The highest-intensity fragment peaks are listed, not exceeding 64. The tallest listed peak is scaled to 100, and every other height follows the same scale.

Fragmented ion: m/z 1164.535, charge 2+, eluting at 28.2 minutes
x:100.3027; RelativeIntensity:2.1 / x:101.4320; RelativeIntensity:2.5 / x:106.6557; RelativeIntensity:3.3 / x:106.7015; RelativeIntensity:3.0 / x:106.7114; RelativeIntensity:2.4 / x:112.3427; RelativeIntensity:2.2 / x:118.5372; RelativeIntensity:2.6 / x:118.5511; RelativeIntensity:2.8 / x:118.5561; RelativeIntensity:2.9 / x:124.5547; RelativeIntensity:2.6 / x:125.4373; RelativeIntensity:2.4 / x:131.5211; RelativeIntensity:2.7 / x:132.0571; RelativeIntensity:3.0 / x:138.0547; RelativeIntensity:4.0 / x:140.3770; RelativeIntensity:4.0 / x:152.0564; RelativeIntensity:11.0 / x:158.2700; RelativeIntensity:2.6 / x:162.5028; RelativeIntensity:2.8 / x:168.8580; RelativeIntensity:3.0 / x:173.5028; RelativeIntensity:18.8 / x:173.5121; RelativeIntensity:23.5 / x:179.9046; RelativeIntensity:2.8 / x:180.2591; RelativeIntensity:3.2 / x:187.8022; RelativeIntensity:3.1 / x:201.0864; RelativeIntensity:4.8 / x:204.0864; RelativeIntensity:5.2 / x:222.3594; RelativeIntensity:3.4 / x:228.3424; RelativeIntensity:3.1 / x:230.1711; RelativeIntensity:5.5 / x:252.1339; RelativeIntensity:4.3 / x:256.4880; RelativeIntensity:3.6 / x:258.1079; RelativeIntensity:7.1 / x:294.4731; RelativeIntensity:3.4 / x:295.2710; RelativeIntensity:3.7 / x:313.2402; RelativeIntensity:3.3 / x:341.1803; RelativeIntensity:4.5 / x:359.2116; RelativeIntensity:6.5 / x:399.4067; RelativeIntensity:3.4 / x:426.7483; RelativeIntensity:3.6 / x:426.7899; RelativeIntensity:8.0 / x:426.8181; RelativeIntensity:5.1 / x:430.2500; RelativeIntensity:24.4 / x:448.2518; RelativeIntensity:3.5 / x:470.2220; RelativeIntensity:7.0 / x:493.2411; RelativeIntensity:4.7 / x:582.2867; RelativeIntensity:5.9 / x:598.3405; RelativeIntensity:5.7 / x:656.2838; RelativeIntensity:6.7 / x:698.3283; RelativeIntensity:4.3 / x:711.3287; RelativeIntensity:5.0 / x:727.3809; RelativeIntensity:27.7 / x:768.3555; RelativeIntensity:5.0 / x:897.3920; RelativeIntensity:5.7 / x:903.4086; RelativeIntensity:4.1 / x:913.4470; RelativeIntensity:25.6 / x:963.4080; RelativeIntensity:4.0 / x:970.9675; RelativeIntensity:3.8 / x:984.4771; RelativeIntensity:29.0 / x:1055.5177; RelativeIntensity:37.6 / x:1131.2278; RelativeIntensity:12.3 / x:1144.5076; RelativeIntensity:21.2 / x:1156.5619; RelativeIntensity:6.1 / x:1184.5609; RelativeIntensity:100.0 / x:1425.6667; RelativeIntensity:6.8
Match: [TMT6plex]-EAPAEGEAAEPGSPTAAEGEAAS [probable, 90%]
PTMs: a TMT 6/10/11-plex tag on the N-terminus
Elemental formula: C93[13C]4H151N24[15N]O41
Calculated monoisotopic mass: 2327.0604 Da
Protein: Myristoylated alanine-rich C-kinase substrate (MARCKS, P29966)
Residues: 106-128
Precursor neutral mass: 2327.055 Da
Termini: one end was not made by the enzyme
Peak annotations: int AE (201.0864), cleaved tag (230.1711), int AEG (258.1079), int PTAA (341.1803), b1 (359.2116), b2 (430.2500), int PTAAE (470.2220), b4 (598.3405), b5 (727.3809), y10 (903.4086), b7 (913.4470), b8 (984.4771), b9 (1055.5177), y13 (1144.5076), a10 (1156.5619), b10 (1184.5609), b13 (1425.6667)

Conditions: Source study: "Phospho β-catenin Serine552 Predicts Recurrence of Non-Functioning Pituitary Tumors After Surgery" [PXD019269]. The analysed material came from Homo sapiens. For digestion, trypsin was used. The measurements used LTQ Orbitrap as the mass spectrometer and HCD for fragmentation.